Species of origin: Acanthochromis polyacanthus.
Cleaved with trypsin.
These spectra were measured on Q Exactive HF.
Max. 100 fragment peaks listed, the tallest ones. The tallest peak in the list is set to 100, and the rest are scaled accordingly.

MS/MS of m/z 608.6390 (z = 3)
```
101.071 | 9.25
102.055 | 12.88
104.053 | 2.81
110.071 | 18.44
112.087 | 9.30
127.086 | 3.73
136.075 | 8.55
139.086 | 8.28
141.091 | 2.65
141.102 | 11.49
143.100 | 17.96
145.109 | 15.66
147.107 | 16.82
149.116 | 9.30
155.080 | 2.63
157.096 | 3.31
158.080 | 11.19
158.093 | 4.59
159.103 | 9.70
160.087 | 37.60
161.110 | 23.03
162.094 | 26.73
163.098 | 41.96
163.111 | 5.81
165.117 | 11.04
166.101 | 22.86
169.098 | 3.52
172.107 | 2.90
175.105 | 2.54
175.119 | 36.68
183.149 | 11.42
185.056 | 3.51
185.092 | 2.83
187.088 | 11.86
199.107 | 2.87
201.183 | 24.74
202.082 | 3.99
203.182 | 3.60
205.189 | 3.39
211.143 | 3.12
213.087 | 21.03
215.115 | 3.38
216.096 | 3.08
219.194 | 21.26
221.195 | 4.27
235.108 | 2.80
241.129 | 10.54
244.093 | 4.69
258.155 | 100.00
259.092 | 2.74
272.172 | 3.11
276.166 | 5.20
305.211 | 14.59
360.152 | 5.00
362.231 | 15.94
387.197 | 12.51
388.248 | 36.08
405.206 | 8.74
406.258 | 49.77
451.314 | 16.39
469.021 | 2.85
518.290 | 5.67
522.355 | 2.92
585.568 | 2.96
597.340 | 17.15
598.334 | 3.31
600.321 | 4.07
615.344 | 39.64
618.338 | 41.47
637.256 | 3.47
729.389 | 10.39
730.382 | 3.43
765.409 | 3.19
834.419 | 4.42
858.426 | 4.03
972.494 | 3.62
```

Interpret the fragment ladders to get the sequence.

Converting the precursor at m/z 608.6390 (3+) to neutral mass gives 1822.895 Da.

y ladder (C-terminus first), start = water + proton (19.018):
y1 175.119: +156.101 = R
y2 276.166: +101.047 = T
y3 405.206: +129.040 = E
y4 518.290: +113.084 = L/I
y5 615.344: +97.054 = P
y6 729.389: +114.045 = N
y7 858.426: +129.037 = E
End of the y ladder to MH+: 965.48 = residues not identified by this step

In the b series, reading runs from the N-terminus and begins at a proton (1.007):
b1 406.258: +405.251 = T with the terminal +304.21
b3 618.338: +212.080 = tentatively D + P, order unknown
b4 765.409: +147.071 = F

From b 765.409, y 858.426 and the neutral mass: 201.07 = tentatively N + S, order unknown

Partial sequence: [+304.2054]-T<212.080>F<201.07>ENPLETR. L stands for leucine or isoleucine, which have the same mass.

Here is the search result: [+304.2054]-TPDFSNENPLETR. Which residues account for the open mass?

PD weighs 212.080, for the gap of 212.080.
SN weighs 201.075, for the gap of 201.07.
The whole peptide comes to 1822.900 Da, against 1822.895 measured.

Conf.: 99%
Peak labels: 102.055: imm E, 112.087: imm R-NH3, 158.093: y1-NH3, 175.119: y1, 258.155: y2-H2O, 276.166: y2, 305.211: tag ion, 360.152: int(PDF), 387.197: y3-H2O, 405.206: y3, 406.258: b1, 518.290: y4, 597.340: y5-H2O, 600.321: b3-H2O, 615.344: y5, 618.338: b3, 729.389: y6, 765.409: b4, 834.419: b5-H2O, 858.426: y7